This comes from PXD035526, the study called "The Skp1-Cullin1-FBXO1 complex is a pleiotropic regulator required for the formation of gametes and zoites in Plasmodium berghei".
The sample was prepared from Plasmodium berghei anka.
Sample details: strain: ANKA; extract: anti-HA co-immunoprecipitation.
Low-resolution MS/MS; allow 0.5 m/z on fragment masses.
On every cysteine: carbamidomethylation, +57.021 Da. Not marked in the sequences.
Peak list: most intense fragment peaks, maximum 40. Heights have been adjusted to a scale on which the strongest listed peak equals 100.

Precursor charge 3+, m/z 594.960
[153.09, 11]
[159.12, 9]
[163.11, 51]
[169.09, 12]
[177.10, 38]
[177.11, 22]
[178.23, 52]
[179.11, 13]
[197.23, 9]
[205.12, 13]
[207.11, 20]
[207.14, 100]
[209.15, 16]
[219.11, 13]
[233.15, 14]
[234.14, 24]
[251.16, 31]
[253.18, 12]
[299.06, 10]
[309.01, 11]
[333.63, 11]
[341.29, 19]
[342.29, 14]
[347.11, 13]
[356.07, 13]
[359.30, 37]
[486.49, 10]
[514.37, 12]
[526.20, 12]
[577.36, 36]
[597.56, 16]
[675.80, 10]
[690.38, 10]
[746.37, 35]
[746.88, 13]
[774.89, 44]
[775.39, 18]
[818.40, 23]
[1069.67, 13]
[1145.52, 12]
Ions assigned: {"234.14": "y2+ +SK", "347.11": "y6++", "356.07": "b3+ +LKN", "597.56": "b5+ +QL", "299.06": "b5++", "690.38": "b11++", "746.88": "b12++ +I", "775.39": "b13++ +G"}
Assignment: LKNQLVNLS[Phospho]CEIGSK - 0.75; or LKNQLVNLSCEIGS[Phospho]K - 0.05